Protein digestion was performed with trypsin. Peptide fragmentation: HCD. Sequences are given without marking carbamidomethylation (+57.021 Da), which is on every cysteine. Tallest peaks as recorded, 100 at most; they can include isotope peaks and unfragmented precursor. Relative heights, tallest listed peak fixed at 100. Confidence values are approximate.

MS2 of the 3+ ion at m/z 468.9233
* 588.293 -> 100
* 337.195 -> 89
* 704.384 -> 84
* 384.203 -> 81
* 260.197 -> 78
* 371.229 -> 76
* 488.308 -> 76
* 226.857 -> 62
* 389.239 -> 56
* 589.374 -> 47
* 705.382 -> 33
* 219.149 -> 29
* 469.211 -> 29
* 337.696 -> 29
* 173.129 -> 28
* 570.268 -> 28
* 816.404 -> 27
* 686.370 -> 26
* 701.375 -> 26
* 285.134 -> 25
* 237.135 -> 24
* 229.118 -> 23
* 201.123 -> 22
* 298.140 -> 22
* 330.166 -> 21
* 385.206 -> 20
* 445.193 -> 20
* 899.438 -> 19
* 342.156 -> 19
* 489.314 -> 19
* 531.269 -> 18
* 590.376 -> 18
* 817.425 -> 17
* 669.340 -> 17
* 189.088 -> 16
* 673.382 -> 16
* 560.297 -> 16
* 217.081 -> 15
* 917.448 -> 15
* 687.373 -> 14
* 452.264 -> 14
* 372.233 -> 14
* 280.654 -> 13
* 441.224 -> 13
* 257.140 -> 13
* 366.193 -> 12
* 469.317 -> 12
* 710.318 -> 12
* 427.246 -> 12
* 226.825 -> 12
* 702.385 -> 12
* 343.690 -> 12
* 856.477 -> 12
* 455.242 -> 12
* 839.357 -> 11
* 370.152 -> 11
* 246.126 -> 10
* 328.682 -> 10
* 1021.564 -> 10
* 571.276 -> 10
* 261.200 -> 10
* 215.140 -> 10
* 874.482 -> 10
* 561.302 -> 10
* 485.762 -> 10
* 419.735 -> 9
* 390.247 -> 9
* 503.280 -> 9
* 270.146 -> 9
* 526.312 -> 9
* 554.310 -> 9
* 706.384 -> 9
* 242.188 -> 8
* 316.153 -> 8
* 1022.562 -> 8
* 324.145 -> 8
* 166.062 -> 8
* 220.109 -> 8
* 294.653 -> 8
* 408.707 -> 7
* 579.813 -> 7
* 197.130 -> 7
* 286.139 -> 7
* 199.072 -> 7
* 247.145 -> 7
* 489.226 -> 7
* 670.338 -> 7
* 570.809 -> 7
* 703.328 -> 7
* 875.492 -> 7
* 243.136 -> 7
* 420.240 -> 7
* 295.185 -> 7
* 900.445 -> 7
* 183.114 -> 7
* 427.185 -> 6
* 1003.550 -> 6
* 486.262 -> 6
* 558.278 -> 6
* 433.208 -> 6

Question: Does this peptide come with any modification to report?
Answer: None to report.

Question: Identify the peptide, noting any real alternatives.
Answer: FVHFGIDTVELK
Certainty: 99%
Not ruled out: n/a

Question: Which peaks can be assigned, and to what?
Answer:
173.129	internal-TV-CO
183.114	internal-TV-H2O
189.088	internal-DT-CO
199.072	internal-DT-H2O
201.123	internal-TV
215.140	internal-EL-CO
217.081	internal-DT
219.149	a(2)
229.118	internal-ID
237.135	internal-VH
242.188	y(2)-H2O
243.136	internal-EL
247.145	b(2)
257.140	internal-HF-CO
260.197	y(2)
261.200	y(2) iso1
285.134	internal-HF
286.139	internal-GID
294.653	b(5)++
295.185	y(5)++
298.140	internal-DTV-H2O
316.153	internal-DTV
330.166	internal-IDT
342.156	internal-HFG
343.690	y(6)-H2O++
366.193	b(3)-H2O
371.229	y(3)-H2O
372.233	y(3)-H2O iso1
384.203	b(3)
385.206	b(3) iso1
389.239	y(3)
408.707	b(7)++
433.208	internal-FGID
441.224	internal-VHFG
445.193	internal-DTVE
455.242	internal-HFGI
488.308	y(4)
489.314	y(4) iso1
503.280	a(4)
531.269	b(4)
560.297	a(5)
561.302	a(5) iso1
570.809	y(10)-H2O++
579.813	y(10)++
588.293	b(5)
673.382	a(6)
686.370	y(6)-H2O
687.373	y(6)-H2O iso1
701.375	b(6)
704.384	y(6)
705.382	y(6) iso1
706.384	y(6) iso2
816.404	b(7)
856.477	y(8)-H2O
874.482	y(8)
875.492	y(8) iso1
899.438	b(8)-H2O
900.445	b(8)-H2O iso1
917.448	b(8)
1003.550	y(9)-H2O
1021.564	y(9)
1022.562	y(9) iso1

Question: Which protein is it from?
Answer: PTS system glucose-specific EIIA component (crr, P69783), residues 89 to 100.